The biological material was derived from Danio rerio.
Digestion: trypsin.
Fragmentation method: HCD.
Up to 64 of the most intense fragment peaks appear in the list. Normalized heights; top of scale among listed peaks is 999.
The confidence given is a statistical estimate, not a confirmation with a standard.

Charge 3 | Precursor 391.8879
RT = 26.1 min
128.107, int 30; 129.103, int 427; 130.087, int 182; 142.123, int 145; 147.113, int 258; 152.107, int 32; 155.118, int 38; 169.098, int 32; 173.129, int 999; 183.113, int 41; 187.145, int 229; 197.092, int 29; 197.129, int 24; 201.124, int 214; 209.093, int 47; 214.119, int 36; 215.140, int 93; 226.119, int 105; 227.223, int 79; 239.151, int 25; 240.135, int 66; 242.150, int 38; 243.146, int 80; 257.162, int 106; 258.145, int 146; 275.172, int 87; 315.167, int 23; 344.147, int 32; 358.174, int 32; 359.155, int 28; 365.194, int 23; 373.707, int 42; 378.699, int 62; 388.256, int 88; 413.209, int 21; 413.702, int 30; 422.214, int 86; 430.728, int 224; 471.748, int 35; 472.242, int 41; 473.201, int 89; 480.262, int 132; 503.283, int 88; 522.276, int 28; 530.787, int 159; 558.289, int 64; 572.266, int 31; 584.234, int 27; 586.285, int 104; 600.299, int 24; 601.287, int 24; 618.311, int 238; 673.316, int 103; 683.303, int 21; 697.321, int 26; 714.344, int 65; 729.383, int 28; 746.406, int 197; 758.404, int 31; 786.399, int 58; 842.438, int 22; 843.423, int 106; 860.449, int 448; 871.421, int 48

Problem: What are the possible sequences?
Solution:
1) ITVNKDDIQK (99%)

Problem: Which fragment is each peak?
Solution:
129.10 → y1-H2O
130.09 → y1-NH3
147.11 → y1
173.13 → internal TV-CO
183.11 → internal TV-H2O
187.15 → a2
197.13 → b2-H2O
201.12 → internal TV
214.12 → internal VN
215.14 → b2
242.15 → internal IQ
243.15 → internal NK
257.16 → y2-H2O
258.15 → y2-NH3
275.17 → y2
315.17 → internal TVN
344.15 → internal DDI
358.17 → internal NKD
359.16 → internal KDD
365.19 → y6-NH3 2+
373.71 → y6 2+
388.26 → y3
422.21 → y7-NH3 2+
430.73 → y7 2+
471.75 → y8-NH3 2+
472.24 → internal KDDI
473.20 → internal NKDD
480.26 → y8 2+
503.28 → y4
522.28 → y9-NH3 2+
530.79 → y9 2+
600.30 → y5-H2O
601.29 → y5-NH3
618.31 → y5
729.38 → y6-NH3
746.41 → y6
758.40 → a7
786.40 → b7
842.44 → y7-H2O
843.42 → y7-NH3
860.45 → y7

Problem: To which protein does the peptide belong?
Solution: Myosin-11a isoform X1 (myh11a, A0A8M9QFE6), residues 68 to 77.

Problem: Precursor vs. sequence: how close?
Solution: The error is +1.5 ppm relative to the theoretical m/z of 391.8873.

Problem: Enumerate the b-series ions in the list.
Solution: b2 and b7.

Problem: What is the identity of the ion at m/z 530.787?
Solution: At m/z 530.787: y9 2+, corresponding to the last 9 residues (TVNKDDIQK), charge 2+.